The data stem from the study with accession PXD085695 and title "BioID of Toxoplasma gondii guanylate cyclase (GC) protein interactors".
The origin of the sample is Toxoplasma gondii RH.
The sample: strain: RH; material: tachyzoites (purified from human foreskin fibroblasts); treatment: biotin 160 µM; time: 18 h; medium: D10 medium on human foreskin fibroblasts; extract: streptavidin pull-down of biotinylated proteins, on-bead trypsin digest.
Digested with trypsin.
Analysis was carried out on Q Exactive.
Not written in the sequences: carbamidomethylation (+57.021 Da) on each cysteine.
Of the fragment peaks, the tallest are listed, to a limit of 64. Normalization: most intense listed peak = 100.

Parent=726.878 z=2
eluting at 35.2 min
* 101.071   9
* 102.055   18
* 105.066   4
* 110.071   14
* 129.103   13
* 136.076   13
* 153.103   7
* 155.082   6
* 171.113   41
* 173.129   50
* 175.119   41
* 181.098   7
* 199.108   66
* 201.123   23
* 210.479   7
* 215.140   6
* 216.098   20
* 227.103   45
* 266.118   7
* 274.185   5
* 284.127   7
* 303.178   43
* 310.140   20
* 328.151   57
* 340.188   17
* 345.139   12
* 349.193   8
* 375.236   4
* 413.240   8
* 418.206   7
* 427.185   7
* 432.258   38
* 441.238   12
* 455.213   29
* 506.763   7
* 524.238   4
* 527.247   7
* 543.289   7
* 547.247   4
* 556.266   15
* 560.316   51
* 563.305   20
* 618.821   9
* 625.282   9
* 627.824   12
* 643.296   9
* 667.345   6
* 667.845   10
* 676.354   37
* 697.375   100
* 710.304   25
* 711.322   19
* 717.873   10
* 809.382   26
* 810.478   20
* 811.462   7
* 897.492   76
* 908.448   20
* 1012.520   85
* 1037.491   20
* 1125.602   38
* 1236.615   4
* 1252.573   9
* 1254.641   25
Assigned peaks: [(175.12, "y1+"), (274.19, "y2+"), (375.24, "y3+"), (432.26, "y4+"), (560.32, "y5+"), (697.38, "y6+"), (349.19, "y6++"), (897.49, "y8+"), (1012.52, "y9+"), (506.76, "y9++"), (1125.60, "y10+"), (563.31, "y10++"), (1254.64, "y11+"), (627.82, "y11++"), (676.35, "y12++"), (199.11, "b2+"), (328.15, "b3+"), (441.24, "b4+"), (556.27, "b5+"), (643.30, "b6+"), (543.29, "y5-NH3+"), (340.19, "y6-H2O++"), (618.82, "y11-H2O++"), (667.35, "y12-H2O++"), (667.85, "y12-NH3++"), (181.10, "b2-H2O+"), (310.14, "b3-H2O+"), (625.28, "b6-H2O+"), (171.11, "a2+"), (413.24, "a4+"), (717.87, "precursor-H2O++"), (173.13, "internal SI-CO"), (201.12, "internal SI"), (227.10, "internal PE"), (455.21, "internal PELD"), (101.07, "imm(Q)"), (102.06, "imm(E)"), (110.07, "imm(H)")]
Top hit: TPELDSIHQGTVR (99%)
PTMs: none
Precursor neutral mass: 1451.741 Da